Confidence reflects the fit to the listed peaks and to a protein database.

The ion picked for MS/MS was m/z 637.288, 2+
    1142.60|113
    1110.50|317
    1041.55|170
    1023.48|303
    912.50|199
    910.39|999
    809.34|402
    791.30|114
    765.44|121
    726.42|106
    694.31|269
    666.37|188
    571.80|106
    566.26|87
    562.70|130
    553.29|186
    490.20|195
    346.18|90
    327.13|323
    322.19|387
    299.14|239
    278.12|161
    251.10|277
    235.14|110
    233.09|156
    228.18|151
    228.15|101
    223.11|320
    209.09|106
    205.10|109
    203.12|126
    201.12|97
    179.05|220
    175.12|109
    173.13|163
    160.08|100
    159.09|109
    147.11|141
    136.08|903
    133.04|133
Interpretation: YSITDQEDFR
Probability: 99%
Modifications: none
Theoretical neutral mass: 1272.5622 Da
Explained intensity: 57%
Neutral mass: 1272.561 Da
Order taken from the database: E7-D8
Assignments: 910.39 is y7+; 136.08 is immonium Y; 809.34 is y6+; 322.19 is y2+; 223.11 is a2+; 1110.50 is y9+; 1023.48 is y8+; 251.10 is b2+; 694.31 is y5+; 173.13 is internal SI-CO; 233.09 is b2-H2O+; 175.12 is y1+; 201.12 is internal SI; 346.18 is b3-H2O+; 566.26 is y4+

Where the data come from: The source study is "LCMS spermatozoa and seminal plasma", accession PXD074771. Sampled organism(s): Equus caballus. Sample details: material: spermatozoa (semen pellet). Enzyme: trypsin. Mass spectrometer: Q Exactive HF. Fragmentation method: HCD.